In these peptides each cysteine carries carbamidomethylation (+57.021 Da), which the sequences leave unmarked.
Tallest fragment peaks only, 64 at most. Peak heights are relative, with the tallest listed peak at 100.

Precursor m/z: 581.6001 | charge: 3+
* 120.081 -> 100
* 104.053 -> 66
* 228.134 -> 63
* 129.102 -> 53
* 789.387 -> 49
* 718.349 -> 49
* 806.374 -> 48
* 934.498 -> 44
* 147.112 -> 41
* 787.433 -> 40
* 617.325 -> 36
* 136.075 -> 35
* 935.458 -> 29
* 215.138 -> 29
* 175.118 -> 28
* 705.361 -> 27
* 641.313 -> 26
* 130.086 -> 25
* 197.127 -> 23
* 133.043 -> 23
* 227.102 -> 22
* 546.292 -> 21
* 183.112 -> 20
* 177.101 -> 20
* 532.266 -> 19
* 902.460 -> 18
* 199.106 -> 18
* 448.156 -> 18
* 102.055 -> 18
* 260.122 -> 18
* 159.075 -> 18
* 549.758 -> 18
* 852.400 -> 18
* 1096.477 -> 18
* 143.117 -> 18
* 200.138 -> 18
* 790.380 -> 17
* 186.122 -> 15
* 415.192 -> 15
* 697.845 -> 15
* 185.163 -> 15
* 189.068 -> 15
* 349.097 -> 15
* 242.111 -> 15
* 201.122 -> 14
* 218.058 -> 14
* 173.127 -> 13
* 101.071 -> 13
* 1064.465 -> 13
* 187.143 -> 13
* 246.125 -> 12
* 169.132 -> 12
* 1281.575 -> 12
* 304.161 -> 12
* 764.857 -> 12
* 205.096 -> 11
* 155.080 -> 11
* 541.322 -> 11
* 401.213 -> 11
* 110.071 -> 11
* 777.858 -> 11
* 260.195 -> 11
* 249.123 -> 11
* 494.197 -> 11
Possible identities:
- MGCIGKDEFGQEMIK, probability 0.99
Chemical formula: C73H119N19O24S3
Bond coverage: 8 of 14
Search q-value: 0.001
Organism: Marchantia polymorpha
Peptide ends: one end was not made by the enzyme
Residues whose order the peaks leave open: G5-K6, D7-F9, G10-M13
What each peak is: 101.071 -> immonium Q; 102.055 -> immonium E; 104.053 -> immonium M; 120.081 -> immonium F; 129.102 -> y1-H2O; 130.086 -> y1-NH3; 133.043 -> immonium C(cam); 147.112 -> y1; 189.068 -> b2; 260.195 -> y2; 349.097 -> b3; 641.313 -> y11++; 697.845 -> y12++; 705.361 -> y6; 777.858 -> y13++; 806.374 -> y14++; 1096.477 -> y9

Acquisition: The specimen is from Marchantia polymorpha. Recorded for this sample: run type: fraction series; material: thallus with rhizoids; pooled conditions: Tak-1, Tak-2, Mpfer-1, Mpmri-1; extract: strong cation exchange fractionation; fraction: SCX fraction 7. Protein digestion was performed with trypsin. Note that the data were acquired on Q Exactive Plus with HCD fragmentation.